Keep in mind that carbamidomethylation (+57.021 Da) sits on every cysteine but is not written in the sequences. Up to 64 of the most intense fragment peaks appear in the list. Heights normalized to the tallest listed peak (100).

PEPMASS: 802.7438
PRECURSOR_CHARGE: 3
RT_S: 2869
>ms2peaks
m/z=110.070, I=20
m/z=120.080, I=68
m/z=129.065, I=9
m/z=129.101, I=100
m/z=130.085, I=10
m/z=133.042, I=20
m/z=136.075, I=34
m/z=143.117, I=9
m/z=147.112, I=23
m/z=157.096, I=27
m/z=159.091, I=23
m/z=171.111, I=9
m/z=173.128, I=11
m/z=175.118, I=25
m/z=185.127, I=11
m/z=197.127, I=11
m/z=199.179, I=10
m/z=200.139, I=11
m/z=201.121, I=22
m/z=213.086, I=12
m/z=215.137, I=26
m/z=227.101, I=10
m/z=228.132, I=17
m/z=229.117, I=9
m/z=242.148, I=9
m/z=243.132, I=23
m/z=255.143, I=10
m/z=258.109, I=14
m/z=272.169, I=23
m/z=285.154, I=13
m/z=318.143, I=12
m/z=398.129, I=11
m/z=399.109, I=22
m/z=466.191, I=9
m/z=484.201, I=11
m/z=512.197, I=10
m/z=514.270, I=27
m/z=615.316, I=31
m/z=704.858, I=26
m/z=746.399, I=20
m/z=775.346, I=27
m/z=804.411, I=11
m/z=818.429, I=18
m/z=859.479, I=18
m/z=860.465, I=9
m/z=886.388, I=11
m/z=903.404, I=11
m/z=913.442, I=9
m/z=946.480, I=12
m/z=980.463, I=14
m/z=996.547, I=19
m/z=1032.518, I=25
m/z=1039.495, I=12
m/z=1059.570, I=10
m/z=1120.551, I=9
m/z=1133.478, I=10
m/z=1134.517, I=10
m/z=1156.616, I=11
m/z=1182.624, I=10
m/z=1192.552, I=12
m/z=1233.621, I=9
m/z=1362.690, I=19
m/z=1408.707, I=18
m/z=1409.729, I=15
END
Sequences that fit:
* QGDDIEILNPEWHIATLGEGAK 90%
PTMs: none | Formula: C106H164N28O36 | Precursor error: +9.7 ppm | Share of listed intensity explained: 36% | Bonds covered: 7 of 21 | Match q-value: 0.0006 | Neutral mass: 2405.210 Da | Order taken from the database: Q1-I7, L8-N9, P10-E11, A15-A21
Fragment ions:
* 129.101 = y1-H2O
* 704.858 = y13++
* 159.091 = immonium W
* 147.112 = y1
* 399.109 = b4-NH3
* 201.121 = y2-NH3
* 746.399 = y8
* 110.070 = immonium H
* 996.547 = y10
* 859.479 = y9
* 818.429 = y15++
* 1408.707 = y13
* 258.109 = internal-EGA
* 980.463 = b9-H2O
* 200.139 = y2-H2O
* 398.129 = b4-H2O
* 130.085 = y1-NH3
* 512.197 = b5-NH3
* 1182.624 = y11

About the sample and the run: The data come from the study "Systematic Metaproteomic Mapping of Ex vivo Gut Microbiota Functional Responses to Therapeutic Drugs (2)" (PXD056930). Sample conditions: organism: human gut metagenome; material: feces (ex vivo cultured gut microbiota). The digest was prepared with trypsin. Fragment spectra were generated by HCD and measured on Orbitrap Exploris 480.